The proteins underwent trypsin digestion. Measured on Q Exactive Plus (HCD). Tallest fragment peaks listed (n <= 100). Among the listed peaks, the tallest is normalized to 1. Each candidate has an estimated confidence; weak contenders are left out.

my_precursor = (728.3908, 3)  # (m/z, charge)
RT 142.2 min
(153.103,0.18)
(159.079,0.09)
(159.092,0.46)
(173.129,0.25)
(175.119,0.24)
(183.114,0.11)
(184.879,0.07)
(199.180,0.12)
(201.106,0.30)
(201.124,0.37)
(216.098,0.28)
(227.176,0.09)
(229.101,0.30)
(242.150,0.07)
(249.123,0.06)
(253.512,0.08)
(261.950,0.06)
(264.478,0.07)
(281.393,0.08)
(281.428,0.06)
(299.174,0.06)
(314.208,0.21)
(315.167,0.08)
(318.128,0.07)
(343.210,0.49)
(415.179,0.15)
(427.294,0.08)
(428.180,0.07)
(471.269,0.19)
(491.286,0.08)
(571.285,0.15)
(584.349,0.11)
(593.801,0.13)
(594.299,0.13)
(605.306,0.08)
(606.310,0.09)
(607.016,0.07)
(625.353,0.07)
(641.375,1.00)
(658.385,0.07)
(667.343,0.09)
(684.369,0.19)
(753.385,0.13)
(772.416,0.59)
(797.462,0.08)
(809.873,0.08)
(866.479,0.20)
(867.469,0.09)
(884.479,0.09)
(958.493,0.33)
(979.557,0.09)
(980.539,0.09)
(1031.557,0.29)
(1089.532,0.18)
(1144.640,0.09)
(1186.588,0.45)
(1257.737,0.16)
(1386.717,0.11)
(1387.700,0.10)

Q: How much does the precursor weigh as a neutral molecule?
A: Computed: 2182.151 Da. Method: (m/z − 1.00728) × 3.

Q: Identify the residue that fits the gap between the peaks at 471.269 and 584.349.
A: The spacing of 113.080 matches leucine or isoleucine (L/I), whose residue mass is 113.084.

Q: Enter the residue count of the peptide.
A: The peptide has 19 residues.

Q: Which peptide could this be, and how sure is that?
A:
* SQVQQLISLPMWMGLQPAR, 99%

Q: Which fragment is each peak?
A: 159.09: immonium W, 173.13: int IS-CO, 175.12: y1, 183.11: int IS-H2O, 199.18: int LI-CO, 201.11: int PM-CO, 201.12: int IS, 216.10: b2, 227.18: int LI, 229.10: int PM, 242.15: int QL, 299.17: int GLQ, 314.21: int LIS, 315.17: b3, 318.13: int MW, 343.21: y3, 415.18: int PMW, 427.29: int LISL, 471.27: y4, 571.29: b5, 584.35: y5, 593.80: y10²⁺, 594.30: y10²⁺+i, 641.38: y6, 667.34: b6-NH3, 684.37: b6, 772.42: y7, 866.48: b8-H2O, 884.48: b8, 958.49: y8, 979.56: b9-H2O, 980.54: b9-NH3, 1089.53: y9, 1186.59: y10, 1386.72: y12

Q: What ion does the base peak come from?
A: The peak at m/z 641.375 comes from y6, that is, the last 6 residues (GLQPAR), charge 1+.

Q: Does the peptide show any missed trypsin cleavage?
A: Count: 0.

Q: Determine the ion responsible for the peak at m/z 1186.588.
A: m/z 1186.588 is y10: the last 10 residues (PMWMGLQPAR), charge 1+.